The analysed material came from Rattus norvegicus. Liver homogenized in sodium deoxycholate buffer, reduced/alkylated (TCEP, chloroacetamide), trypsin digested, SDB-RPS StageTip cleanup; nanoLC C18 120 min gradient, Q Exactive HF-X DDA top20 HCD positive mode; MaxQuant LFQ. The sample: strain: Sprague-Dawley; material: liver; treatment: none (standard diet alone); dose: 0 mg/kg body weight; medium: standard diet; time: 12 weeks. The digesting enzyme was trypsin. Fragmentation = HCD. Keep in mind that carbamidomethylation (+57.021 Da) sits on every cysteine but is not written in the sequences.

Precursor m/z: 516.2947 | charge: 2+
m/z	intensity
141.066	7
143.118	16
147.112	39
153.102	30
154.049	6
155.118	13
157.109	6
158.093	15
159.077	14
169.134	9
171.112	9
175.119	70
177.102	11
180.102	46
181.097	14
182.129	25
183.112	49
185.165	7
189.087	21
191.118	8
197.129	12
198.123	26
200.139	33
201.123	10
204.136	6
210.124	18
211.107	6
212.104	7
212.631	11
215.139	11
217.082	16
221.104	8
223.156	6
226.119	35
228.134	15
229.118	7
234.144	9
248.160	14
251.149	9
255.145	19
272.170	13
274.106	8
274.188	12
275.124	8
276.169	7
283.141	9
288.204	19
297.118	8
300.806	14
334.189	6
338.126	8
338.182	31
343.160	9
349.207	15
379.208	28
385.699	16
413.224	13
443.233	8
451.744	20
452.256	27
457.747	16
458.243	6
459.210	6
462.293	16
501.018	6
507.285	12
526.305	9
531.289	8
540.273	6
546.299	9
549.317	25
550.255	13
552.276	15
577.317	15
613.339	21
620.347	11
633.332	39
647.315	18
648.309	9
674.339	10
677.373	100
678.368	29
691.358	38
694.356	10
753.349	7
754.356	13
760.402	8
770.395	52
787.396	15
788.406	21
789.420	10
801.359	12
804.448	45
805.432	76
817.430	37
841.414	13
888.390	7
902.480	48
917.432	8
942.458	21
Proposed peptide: QVLNDLTTK - 90%
Modifications: none | Elemental formula: C44H78N12O16 | Calculated monoisotopic mass: 1030.5659 Da | Error: +8.7 ppm | Backbone bonds with an ion: 8 of 8 | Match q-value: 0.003 | Protein: Ufm1-specific protease 2 (Ufsp2, Q5XIB4) | Residues: 31-39 | Organism: Rattus norvegicus | Neutral mass: 1030.575 Da | Residues the ladder does not order: none
Peak identities:
147.112,y1
200.139,a2
210.124,b2-H2O
211.107,b2-NH3
228.134,b2
248.160,y2
349.207,y3
452.256,y8²⁺
462.293,y4
507.285,p-H2O²⁺
552.276,b5-H2O
577.317,y5
674.339,y6-NH3
691.358,y6
804.448,y7